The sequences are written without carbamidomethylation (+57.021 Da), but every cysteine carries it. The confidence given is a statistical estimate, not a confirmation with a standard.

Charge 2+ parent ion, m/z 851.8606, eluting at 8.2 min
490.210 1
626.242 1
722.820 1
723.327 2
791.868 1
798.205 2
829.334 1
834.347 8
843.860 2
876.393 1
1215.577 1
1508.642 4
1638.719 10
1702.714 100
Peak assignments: 829.334 is b7, 1508.642 is y13, 1702.714 is parent
Peptide matches:
#1 GHM[Oxidation]FPNEHASDTESK [about even, 60%]
Precursor neutral mass: 1701.707 Da

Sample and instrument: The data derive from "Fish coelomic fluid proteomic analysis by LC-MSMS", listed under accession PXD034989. Digestion of the proteins employed trypsin. Instrument for these spectra: timsTOF Pro.